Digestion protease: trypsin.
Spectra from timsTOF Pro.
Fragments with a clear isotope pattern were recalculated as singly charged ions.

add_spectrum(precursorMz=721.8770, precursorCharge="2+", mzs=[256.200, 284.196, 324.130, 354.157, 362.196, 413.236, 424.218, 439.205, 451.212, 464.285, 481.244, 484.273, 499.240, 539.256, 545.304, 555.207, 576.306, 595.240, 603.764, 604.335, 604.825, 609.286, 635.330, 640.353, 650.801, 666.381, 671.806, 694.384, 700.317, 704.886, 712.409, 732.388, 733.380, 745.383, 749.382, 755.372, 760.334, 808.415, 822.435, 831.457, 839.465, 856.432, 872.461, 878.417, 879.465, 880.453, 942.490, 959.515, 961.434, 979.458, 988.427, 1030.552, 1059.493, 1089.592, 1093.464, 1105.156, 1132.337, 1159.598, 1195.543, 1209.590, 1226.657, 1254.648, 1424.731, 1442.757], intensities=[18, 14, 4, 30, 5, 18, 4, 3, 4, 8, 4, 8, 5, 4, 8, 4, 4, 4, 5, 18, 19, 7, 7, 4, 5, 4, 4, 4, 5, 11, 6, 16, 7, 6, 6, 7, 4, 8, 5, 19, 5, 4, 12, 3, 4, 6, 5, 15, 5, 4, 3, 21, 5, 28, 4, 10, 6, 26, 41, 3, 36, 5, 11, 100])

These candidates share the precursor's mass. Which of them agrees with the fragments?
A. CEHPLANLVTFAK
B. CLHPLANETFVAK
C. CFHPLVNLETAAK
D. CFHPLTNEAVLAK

Result: B, CLHPLANETFVAK.

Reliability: 99%
Fragment assignments: b3 at 354.157; b4 at 451.212; y4 at 464.285; y10^2 at 545.304; y11-18^2 at 604.825; b6 at 635.330; y6 at 694.384; b7 at 749.382; y7 at 808.415; b8 at 878.417; y8 at 879.465; b9 at 979.458; y10 at 1089.592; y11 at 1226.657